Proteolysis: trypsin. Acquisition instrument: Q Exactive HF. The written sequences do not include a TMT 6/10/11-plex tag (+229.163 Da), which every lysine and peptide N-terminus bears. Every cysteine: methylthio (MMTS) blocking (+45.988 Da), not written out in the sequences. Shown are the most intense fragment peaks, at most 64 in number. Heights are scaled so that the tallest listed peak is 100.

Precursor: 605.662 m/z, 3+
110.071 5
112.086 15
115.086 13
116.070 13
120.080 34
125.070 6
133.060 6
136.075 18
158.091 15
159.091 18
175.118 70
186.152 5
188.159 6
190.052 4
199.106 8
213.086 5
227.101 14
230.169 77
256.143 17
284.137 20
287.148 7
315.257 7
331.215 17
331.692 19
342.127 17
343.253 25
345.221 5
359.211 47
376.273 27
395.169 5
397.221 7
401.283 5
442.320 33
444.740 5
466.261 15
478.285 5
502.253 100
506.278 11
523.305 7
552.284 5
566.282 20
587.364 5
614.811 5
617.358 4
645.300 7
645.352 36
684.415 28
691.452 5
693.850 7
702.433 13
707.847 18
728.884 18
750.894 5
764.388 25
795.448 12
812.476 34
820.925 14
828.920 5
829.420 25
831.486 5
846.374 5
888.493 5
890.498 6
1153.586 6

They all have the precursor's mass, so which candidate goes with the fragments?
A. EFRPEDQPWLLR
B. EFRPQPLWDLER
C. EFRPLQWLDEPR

Choice A (EFRPEDQPWLLR).

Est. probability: 0.99
Peak labels: y1 (175.118), y3 (401.283), y4 (587.364), y5 (684.415), y6 (812.476), y9 (1153.586), y11^2 (728.884), b1 (359.211), b2 (506.278), b3^2 (331.692), b5^2 (444.740), b6^2 (502.253), b7^2 (566.282), b8^2 (614.811), b9^2 (707.847), b10^2 (764.388), b11^2 (820.925), y1-17 (158.091), y6-17 (795.448), b3-17 (645.352), a1 (331.215), a2 (478.285), int(PE-28) (199.106), int(PE) (227.101), int(PW-28) (256.143), int(PW) (284.137), int(PED) (342.127), int(PWL) (397.221), imm. R-17 (112.086), imm. F (120.080), imm. W (159.091), cleaved tag (230.169)